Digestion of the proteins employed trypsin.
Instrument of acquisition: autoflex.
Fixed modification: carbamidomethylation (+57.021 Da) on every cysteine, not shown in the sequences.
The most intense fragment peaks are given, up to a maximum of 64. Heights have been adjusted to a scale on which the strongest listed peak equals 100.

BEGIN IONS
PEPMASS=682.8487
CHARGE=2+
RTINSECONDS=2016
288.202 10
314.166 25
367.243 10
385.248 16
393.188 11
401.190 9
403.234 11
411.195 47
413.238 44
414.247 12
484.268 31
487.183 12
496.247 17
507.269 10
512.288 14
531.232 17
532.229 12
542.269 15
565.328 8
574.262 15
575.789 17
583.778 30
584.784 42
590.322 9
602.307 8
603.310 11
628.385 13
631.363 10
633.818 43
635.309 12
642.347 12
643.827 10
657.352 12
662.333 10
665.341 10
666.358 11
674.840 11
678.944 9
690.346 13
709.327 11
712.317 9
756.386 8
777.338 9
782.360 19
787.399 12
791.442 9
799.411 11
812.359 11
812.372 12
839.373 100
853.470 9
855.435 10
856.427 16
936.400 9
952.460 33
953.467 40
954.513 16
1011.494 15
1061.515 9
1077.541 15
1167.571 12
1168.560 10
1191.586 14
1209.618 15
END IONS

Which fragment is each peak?
411.195 (y4); 574.262 (y5); 782.360 (y7); 839.373 (y8); 952.460 (y9); 583.778 (y11(2+)); 314.166 (b3); 413.238 (b4); 791.442 (b8); 954.513 (b9); 1209.618 (b12); 393.188 (y4-18); 565.328 (b6-18); 953.467 (y9 iso1)

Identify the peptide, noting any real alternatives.
VVDVIGAHYPGTH
Certainty: 0.99